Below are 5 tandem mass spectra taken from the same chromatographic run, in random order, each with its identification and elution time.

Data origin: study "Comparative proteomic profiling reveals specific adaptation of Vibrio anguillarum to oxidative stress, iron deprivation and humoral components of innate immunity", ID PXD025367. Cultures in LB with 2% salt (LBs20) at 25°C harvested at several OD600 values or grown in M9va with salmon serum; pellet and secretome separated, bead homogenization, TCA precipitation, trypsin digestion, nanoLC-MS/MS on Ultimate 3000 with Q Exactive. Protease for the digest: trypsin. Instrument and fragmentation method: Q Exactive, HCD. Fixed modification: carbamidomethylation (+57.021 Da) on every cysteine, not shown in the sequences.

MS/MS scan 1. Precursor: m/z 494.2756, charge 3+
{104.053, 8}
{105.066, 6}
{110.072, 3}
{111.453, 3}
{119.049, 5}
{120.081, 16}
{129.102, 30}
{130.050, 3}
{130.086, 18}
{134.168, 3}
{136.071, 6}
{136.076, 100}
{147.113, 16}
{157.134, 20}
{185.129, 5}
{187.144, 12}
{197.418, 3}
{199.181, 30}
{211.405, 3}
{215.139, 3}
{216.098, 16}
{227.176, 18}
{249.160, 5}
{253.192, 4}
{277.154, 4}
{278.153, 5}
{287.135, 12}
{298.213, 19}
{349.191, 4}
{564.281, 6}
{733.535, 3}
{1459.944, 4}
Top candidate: LLALYETISQAMK
Certainty: 99%
Alternative assignments: -
Matched peaks: imm(Y) 136.076; a2 199.181; y1-18 129.102; internal LA-28 157.134; b3 298.213; b2 227.176; y1-17 130.086; y1 147.113; internal SQ 216.098; internal SQA 287.135; internal TI-28 187.144; imm(M) 104.053; y5 564.281; y2 278.153; internal LA 185.129; internal LY-28 249.160; internal LY 277.154; y3 349.191; internal TI 215.139
Eluted at 46.7 min

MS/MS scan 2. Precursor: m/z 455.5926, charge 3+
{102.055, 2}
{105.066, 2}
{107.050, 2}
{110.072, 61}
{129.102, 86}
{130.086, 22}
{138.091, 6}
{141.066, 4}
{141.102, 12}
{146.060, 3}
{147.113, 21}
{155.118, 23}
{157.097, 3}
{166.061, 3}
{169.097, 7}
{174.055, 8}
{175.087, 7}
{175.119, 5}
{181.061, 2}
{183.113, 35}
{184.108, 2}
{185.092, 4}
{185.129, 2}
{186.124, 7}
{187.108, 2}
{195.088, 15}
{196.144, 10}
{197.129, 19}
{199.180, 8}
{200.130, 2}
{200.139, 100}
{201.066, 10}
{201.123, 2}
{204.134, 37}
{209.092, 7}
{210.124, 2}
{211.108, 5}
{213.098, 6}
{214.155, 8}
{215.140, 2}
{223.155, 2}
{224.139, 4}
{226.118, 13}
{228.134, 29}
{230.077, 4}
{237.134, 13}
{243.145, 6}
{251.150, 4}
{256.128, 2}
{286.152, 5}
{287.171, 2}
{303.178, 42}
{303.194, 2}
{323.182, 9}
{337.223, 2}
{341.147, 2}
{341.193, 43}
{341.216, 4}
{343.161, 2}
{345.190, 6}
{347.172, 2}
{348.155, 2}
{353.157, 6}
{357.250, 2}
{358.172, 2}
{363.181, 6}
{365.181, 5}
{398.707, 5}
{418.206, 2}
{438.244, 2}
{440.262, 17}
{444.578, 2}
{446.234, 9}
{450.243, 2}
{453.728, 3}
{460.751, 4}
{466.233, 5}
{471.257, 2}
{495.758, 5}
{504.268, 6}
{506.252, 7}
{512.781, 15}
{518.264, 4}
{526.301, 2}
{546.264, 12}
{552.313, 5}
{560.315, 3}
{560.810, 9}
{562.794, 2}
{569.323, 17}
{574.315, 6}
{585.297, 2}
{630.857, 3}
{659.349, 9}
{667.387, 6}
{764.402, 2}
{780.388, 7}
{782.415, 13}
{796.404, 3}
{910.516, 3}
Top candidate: NLLNKDNIVHGK
Certainty: 99%
Alternative assignments: -
Matched peaks: a2 200.139; y1-18 129.102; imm(H) 110.072; y3 341.193; y2 204.134; b2 228.134; y1-17 130.086; y1 147.113; y10(2+) 569.323; y4 440.262; internal HG 195.088; y9(2+) 512.781; y7 782.415; internal VH 237.134; y10-17(2+) 560.810; y3-18 323.182; y2-18 186.124; internal NK 243.145; y9-17(2+) 504.268; y6 667.387; b2-17 211.108; internal DN 230.077; b3 341.216; y10-18(2+) 560.315; y8 910.516; y2-17 187.108; y7-18 764.402; internal NKD 358.172; internal DNI 343.161; internal LNKD 471.257; b2-18 210.124
Eluted at 13.9 min

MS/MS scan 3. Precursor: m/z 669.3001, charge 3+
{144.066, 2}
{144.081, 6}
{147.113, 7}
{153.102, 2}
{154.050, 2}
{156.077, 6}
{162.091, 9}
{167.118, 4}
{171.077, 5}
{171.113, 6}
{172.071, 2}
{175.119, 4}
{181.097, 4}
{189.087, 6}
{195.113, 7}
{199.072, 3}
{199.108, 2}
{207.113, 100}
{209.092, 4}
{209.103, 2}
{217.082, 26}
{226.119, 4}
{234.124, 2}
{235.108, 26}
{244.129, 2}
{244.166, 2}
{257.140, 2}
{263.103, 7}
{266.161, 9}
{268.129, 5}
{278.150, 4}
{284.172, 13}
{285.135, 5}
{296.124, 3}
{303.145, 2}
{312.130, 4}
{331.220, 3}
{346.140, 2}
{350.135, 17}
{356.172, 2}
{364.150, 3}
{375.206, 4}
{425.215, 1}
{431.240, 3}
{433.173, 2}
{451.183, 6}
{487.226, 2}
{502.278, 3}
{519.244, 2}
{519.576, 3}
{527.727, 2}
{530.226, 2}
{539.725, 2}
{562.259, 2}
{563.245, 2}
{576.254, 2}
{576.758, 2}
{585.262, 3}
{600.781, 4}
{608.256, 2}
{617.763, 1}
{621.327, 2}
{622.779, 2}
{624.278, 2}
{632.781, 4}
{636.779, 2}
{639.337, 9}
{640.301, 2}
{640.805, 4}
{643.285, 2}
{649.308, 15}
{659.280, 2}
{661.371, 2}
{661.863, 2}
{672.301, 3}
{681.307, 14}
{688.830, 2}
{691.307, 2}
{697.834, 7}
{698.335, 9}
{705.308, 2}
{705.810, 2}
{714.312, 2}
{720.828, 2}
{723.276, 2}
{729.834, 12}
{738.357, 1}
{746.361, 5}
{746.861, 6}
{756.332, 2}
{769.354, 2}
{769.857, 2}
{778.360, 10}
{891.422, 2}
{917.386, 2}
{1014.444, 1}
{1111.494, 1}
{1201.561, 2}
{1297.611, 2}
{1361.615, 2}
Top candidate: SFDTPPPPM(+15.99)EHDHAFHK
Certainty: 99%
Alternative assignments: -
Matched peaks: a2 207.113; b2 235.108; internal DT 217.082; b3 350.135; y11-64(2+) 649.308; y11(2+) 681.307; y2 284.172; y12(2+) 729.834; y13(2+) 778.360; y2-18 266.161; y12-64(2+) M+1 698.335; y5 639.337; internal PP 195.113; y12-64(2+) 697.834; internal FD 263.103; y1 147.113; b4 451.183; y13-64(2+) M+1 746.861; internal DT-28 189.087; internal TP-28 171.113; y13-64(2+) 746.361; internal FH 285.135; internal PP-28 167.118; y10(2+) 632.781; internal TP-18 181.097; y10-64(2+) 600.781; y3 431.240; internal FDT 364.150; y11-18(2+) 672.301; internal DT-18 199.072; y4 502.278; internal TP 199.108; y11-64 1297.611; y11 1361.615; y13-18(2+) M+1 769.857; y12-18(2+) 720.828; internal PPM(+15.99)EHD 723.276; internal FH-28 257.140; internal HA 209.103; internal PPPM(+15.99)EH 705.308; internal HAF 356.172; y13-18(2+) 769.354; internal FDT-18 346.140; b4-18 433.173; b5-18 530.226; y7 891.422; b11-18(2+) 617.763
Eluted at 13.2 min

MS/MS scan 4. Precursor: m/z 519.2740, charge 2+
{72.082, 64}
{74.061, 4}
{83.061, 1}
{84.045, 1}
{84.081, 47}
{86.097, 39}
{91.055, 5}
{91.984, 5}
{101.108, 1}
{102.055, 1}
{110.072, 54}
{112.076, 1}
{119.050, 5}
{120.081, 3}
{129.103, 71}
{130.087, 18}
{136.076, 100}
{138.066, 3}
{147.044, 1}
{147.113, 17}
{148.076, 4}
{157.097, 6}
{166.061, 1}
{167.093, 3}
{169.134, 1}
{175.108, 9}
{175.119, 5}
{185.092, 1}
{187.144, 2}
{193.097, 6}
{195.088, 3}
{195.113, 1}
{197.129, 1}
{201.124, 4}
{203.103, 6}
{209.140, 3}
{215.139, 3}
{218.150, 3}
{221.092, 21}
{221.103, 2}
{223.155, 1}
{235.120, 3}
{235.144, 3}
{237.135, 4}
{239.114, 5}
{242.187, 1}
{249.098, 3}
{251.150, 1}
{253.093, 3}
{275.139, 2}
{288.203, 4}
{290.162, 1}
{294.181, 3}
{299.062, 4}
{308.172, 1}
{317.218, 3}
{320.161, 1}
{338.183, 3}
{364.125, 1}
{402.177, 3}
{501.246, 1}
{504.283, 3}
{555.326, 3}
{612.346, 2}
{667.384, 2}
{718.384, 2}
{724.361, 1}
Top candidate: YGVYTHVAK
Certainty: 98%
Alternative assignments: -
Matched peaks: imm(Y) 136.076; y1-18 129.103; imm(V) 72.082; imm(H) 110.072; imm(K-17) 84.081; b2 221.092; y1-17 130.087; y1 147.113; a2 193.097; internal GV 157.097; internal TH 239.114; internal HV 237.135; imm(T) 74.061; y2-17 201.124; internal YTH 402.177; y5 555.326; y3 317.218; y2 218.150; internal THV 338.183; internal HV-28 209.140; y6 718.384; internal TH-18 221.103; internal VYTH 501.246; b3 320.161; imm(K) 101.108; internal HVA 308.172
Eluted at 13.0 min

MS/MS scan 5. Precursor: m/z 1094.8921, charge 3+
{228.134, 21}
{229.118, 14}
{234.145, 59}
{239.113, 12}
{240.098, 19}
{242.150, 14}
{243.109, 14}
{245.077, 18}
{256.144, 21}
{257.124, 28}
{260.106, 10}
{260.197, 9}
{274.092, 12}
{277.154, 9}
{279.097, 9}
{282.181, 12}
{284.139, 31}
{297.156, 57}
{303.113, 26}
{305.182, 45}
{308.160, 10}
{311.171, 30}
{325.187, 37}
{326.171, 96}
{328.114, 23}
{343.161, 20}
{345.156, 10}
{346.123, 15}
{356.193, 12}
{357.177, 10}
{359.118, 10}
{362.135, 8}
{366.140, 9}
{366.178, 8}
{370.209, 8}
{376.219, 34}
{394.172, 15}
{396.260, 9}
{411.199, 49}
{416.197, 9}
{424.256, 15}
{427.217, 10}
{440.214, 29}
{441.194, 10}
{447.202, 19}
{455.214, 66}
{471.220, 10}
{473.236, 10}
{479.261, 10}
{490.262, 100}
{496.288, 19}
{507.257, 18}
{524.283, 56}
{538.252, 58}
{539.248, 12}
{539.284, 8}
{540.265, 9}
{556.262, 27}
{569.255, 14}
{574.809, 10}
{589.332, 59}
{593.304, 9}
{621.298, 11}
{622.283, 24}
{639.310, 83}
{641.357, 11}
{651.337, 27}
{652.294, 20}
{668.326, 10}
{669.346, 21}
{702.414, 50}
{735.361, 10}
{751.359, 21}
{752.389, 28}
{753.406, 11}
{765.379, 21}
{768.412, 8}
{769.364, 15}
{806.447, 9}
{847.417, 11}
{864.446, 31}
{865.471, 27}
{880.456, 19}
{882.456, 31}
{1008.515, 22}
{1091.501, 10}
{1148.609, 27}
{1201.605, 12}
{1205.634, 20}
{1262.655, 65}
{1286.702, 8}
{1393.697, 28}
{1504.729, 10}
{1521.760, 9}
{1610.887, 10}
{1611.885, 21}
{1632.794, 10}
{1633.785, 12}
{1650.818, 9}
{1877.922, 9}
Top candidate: VNPIDETLPAQNIDIQQMGGPWYLVNAASK
Certainty: 99%
Alternative assignments: -
Matched peaks: y5 490.262; internal PID 326.171; internal PAQNID 639.310; internal PIDE 455.214; y12 1262.655; y2 234.145; y6 589.332; internal PAQ 297.156; internal PAQNI 524.283; y7 702.414; internal PAQN 411.199; y3 305.182; internal NPI 325.187; y4 376.219; b8 882.456; b8-18 864.446; b3 311.171; internal NPID 440.214; internal NAA 257.124; y13 1393.697; y8 865.471; internal PIDET 556.262; y10 1148.609; internal DET-18 328.114; b7-18 751.359; internal PIDETL 669.346; y11 1205.634; internal NID 343.161; internal PWY 447.202; b4 424.256; internal DET 346.123; y15-17 M+1 1633.785; internal LPA 282.181; internal QNI 356.193; b6 668.326; internal DIQ 357.177; y10(2+) 574.809; y15-17 1632.794; internal QNID 471.220; y14-17 1504.729; y5-17 473.236; a4 396.260; y14 1521.760; y17 1877.922; internal IQQ 370.209; b5 539.284
Eluted at 58.0 min